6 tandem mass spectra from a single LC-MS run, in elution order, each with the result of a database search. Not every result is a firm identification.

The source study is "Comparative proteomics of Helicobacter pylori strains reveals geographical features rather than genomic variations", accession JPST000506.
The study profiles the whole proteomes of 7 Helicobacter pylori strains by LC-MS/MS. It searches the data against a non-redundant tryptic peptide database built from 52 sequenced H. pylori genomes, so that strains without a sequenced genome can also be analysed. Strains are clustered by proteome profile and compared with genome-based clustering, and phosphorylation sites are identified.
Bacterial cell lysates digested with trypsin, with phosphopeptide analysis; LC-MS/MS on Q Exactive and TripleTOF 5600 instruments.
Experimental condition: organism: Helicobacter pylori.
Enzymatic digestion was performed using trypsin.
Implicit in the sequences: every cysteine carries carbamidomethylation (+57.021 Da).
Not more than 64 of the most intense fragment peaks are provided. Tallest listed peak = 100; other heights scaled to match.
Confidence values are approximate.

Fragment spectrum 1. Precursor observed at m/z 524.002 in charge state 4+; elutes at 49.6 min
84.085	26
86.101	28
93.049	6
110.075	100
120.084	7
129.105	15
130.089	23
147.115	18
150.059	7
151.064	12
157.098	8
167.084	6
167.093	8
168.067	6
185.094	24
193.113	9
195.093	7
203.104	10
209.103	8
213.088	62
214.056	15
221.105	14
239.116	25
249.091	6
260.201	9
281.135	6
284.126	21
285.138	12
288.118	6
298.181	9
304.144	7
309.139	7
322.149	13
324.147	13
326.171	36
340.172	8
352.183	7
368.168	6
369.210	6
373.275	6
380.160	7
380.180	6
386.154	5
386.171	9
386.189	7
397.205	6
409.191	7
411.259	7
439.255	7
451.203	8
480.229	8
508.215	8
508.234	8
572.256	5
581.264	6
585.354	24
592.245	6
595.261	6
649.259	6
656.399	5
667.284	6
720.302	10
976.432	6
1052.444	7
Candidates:
* TM(+15.99)HTFHTEGAGGGHAPDIIK, 0.75
* TMHTYHTEGAGGGHAPDIIK, 0.10
More than one peptide fits the precursor and some of the fragments.
Ions assigned, taking the likeliest candidate: 110.075: imm H | 120.084: imm F | 130.089: y1-NH3 | 147.115: y1 | 185.094: b2-CH4SO | 249.091: b2 | 260.201: y2 | 373.275: y3 | 386.154: b3 | 386.171: b6++ | 585.354: y5 | 656.399: y6

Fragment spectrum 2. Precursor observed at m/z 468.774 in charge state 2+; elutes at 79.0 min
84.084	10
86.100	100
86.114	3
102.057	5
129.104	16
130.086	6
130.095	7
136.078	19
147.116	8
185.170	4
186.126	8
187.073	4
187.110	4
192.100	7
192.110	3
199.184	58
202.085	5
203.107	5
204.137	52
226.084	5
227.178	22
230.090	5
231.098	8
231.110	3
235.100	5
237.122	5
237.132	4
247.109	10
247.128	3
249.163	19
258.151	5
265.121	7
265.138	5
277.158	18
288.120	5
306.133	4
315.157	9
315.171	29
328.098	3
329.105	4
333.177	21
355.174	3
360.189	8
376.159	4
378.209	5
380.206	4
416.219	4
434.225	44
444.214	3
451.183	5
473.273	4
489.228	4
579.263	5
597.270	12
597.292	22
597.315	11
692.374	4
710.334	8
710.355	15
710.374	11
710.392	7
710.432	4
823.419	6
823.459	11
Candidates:
* ILIYTEGK, 0.99
Chemical formula: C44H73N9O13
Calculated mass: 935.5328 Da
Explained intensity: 56%
Bond coverage: 6 of 7
Taxon: Helicobacter pylori
Ions assigned: 129.104: y1-H2O | 130.086: y1-NH3 | 136.078: imm Y | 186.126: y2-H2O | 187.073: EG internal | 187.110: y2-NH3 | 199.184: a2 | 204.137: y2 | 227.178: b2 | 231.098: TE internal | 237.122: YT-CO internal | 247.109: YT-H2O internal | 249.163: IY-CO internal | 265.121: YT internal | 277.158: IY internal | 288.120: TEG internal | 315.171: y3-H2O | 333.177: y3 | 416.219: y4-H2O | 434.225: y4 | 451.183: YTEG internal | 597.292: y5 | 692.374: y6-H2O | 710.374: y6 | 823.459: y7

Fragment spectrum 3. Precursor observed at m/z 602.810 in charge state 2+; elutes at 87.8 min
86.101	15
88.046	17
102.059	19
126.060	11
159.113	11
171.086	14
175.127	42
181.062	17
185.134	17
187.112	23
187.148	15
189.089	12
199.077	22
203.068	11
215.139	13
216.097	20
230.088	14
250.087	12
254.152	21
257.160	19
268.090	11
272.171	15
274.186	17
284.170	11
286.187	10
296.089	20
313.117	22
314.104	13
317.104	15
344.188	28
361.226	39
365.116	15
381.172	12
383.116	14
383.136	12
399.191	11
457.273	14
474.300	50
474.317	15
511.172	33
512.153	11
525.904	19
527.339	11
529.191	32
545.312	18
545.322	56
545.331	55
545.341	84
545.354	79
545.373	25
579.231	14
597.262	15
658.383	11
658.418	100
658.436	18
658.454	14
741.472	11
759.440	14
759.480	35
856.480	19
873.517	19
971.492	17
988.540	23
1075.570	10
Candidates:
* ESDNTIALSVR, 0.99
Chemical formula: C49H85N15O20
Calculated mass: 1203.6095 Da
Explained intensity: 37%
Bond coverage: 9 of 10
Ions assigned: 189.089: a2 | 257.160: y2-NH3 | 274.186: y2 | 314.104: b3-H2O | 344.188: y3-NH3 | 361.226: y3 | 457.273: y4-NH3 | 474.300: y4 | 527.339: y5-H2O | 529.191: b5-H2O | 545.341: y5 | 658.418: y6 | 741.472: y7-H2O | 759.480: y7 | 856.480: y8-NH3 | 873.517: y8 | 988.540: y9 | 1075.570: y10

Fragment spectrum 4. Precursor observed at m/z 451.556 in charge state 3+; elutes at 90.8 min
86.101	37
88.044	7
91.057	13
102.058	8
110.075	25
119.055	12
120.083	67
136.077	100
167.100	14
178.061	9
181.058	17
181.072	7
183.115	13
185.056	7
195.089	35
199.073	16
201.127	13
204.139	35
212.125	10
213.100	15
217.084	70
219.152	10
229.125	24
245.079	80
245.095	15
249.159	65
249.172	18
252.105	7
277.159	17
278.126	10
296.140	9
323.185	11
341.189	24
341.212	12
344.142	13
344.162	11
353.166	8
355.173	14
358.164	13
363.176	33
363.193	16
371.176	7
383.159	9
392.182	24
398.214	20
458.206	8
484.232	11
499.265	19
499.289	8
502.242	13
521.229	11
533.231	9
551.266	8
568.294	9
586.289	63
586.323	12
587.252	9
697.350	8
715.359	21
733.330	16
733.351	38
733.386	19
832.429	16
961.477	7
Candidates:
* YIDEVFSTGHGK, 0.95
Chemical formula: C61H89N15O20
Calculated mass: 1351.6408 Da
Explained intensity: 40%
Bond coverage: 8 of 11
Taxon: Helicobacter pylori
Ions assigned: 120.083: imm F | 136.077: imm Y | 249.159: a2 | 277.159: b2 | 323.185: y3-H2O | 341.189: y3 | 344.142: DEV internal | 392.182: b3 | 398.214: y4 | 499.265: y5 | 521.229: b4 | 568.294: y6-H2O | 586.289: y6 | 715.359: y7-H2O | 733.351: y7 | 832.429: y8 | 961.477: y9

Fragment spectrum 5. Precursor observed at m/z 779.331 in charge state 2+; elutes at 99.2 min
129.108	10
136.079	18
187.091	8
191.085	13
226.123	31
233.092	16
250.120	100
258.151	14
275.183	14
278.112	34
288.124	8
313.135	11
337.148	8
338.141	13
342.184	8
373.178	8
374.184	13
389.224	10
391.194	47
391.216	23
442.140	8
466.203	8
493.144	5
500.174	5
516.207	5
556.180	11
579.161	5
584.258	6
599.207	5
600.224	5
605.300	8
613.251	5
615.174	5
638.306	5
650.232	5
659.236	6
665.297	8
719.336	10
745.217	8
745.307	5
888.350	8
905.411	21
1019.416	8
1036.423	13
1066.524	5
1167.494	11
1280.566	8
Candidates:
* NYLMMGENSENQK, 0.99
Chemical formula: C63H100N18O24S2
Calculated mass: 1556.6599 Da
Explained intensity: 42%
Bond coverage: 6 of 12
Taxon: Helicobacter pylori
Ions assigned: 250.120: a2 | 278.112: b2 | 391.194: b3 | 605.300: y5 | 719.336: y6 | 905.411: y8 | 1019.416: y9-NH3 | 1036.423: y9 | 1167.494: y10 | 1280.566: y11

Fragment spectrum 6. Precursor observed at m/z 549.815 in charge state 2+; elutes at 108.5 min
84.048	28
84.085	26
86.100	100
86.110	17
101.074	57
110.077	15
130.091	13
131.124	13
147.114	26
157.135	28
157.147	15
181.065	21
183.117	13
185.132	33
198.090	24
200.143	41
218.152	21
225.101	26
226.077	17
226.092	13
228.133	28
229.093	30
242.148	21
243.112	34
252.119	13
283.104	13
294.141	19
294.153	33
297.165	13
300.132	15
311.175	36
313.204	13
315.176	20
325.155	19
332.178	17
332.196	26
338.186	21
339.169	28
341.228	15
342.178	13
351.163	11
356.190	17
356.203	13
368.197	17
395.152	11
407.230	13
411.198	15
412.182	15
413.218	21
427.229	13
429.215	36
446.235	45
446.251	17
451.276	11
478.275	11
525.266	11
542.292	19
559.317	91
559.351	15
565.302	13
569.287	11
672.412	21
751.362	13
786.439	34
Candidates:
* ALQNILNNAK, 0.99
Chemical formula: C47H83N15O15
Calculated mass: 1097.6193 Da
Explained intensity: 40%
Bond coverage: 8 of 9
Ions assigned: 86.100: imm L/I | 147.114: y1 | 157.135: a2 | 185.132: b2 | 200.143: y2-H2O | 218.152: y2 | 300.132: NNA internal | 332.196: y3 | 342.178: LNN internal | 413.218: LNNA internal | 427.229: b4 | 429.215: y4-NH3 | 446.235: y4 | 542.292: y5-NH3 | 559.317: y5 | 672.412: y6 | 786.439: y7